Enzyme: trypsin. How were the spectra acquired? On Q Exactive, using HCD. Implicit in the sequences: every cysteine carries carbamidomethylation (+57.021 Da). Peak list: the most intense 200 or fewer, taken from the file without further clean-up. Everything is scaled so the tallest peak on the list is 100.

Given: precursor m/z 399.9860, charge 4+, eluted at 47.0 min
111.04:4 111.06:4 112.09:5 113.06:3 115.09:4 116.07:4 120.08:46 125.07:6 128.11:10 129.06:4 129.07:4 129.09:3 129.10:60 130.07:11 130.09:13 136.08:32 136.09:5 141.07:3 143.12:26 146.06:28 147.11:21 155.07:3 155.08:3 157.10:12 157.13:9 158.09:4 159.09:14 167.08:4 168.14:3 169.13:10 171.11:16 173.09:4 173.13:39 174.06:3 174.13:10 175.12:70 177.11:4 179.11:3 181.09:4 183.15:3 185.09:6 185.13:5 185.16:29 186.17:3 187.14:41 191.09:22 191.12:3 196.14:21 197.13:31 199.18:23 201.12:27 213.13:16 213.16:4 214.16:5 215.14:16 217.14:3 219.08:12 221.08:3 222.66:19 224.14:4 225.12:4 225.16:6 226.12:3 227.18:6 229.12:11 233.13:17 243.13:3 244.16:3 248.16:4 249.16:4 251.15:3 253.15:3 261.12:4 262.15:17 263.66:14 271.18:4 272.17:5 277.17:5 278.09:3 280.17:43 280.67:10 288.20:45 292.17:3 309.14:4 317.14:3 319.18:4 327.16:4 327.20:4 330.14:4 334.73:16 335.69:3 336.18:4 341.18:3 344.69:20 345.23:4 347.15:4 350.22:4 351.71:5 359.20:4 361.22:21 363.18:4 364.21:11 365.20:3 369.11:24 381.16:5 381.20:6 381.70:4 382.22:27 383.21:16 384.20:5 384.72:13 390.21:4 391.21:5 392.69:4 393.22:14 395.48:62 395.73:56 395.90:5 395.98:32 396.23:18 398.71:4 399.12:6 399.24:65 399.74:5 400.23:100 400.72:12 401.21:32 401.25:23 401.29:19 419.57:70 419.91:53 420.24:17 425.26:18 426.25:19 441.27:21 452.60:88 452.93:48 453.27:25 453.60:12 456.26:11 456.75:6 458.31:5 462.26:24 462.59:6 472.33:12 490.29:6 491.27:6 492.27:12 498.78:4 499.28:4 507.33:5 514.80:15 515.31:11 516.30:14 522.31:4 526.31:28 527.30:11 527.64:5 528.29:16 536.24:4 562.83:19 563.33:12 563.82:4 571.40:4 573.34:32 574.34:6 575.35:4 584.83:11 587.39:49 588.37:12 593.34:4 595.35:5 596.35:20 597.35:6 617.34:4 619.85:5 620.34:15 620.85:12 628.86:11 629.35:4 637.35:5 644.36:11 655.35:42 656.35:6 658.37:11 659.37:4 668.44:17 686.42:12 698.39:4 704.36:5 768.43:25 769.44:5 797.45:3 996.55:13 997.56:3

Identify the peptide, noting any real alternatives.
1. QLVALLRDEDRLR, probability 0.99

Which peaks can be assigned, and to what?
112.09 -> imm R-17 | 158.09 -> y1-17 | 175.12 -> y1 | 214.16 -> a2 | 222.66 -> y3^2+ | 224.14 -> b2-18 | 225.12 -> b2-17 | 271.18 -> y2-17 | 280.17 -> y4^2+ | 280.67 -> y4^2+ M+1 | 288.20 -> y2 | 335.69 -> y5-18^2+ | 336.18 -> y5-17^2+ | 344.69 -> y5^2+ | 395.48 -> p-18^4+ | 395.73 -> p-18^4+ M+1 | 395.90 -> y9^3+ | 395.98 -> p-18^4+ M+2 | 396.23 -> p-18^4+ M+3 | 419.57 -> y10^3+ | 419.91 -> y10^3+ M+1 | 420.24 -> y10^3+ M+2 | 452.60 -> y11^3+ | 452.93 -> y11^3+ M+1 | 453.27 -> y11^3+ M+2 | 453.60 -> y11^3+ M+3 | 490.29 -> y12^3+ | 507.33 -> b5-18 | 528.29 -> y8-17^2+ | 584.83 -> y9-17^2+ | 593.34 -> y9^2+ | 619.85 -> y10-18^2+ | 620.34 -> y10-17^2+ | 620.85 -> y10-17^2+ M+1 | 628.86 -> y10^2+ | 629.35 -> y10^2+ M+1

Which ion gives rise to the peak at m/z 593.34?
The ion y9^2+ accounts for m/z 593.34: the last 9 residues (LLRDEDRLR), charge 2+.

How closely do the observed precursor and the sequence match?
That is an error of +2.6 ppm, since the calculated m/z is 399.9850.

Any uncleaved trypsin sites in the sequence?
2 left uncut: after R7 and R11.